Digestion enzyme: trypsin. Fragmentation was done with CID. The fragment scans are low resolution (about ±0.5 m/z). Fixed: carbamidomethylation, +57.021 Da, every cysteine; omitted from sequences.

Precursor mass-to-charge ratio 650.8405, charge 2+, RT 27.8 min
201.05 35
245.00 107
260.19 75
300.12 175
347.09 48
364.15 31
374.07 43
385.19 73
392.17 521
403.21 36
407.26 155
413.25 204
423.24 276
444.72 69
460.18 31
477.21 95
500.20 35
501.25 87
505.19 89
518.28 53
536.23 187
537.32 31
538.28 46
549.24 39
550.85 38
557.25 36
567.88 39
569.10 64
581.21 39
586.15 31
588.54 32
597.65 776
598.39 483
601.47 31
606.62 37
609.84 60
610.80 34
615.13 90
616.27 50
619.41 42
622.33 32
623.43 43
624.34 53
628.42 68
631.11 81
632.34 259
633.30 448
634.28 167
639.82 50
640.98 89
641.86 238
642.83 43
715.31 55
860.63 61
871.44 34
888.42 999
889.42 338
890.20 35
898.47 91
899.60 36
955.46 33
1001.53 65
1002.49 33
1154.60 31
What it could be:
- AEVLPASSEAAQK: 0.99
Modified residues: none
Chemical formula: C55H93N15O21
Matched intensity: 41%
Bond coverage: 7 of 12
Residues the ladder does not order: A1-E2, P5-A6, S8-A10, A11-Q12
Marked peaks:
888.42  y9
633.30  y6
889.42  y9 isotope
641.86  precursor-H2O++
413.25  b4
300.12  b3
634.28  y6 isotope
615.13  y12++ or y6-H2O
501.25  y10++
385.19  a4
444.72  y9++
1001.53  y10
581.21  b6
550.85  y11++
201.05  b2
871.44  y9-NH3
1002.49  y10 isotope
955.46  b10
1154.60  b12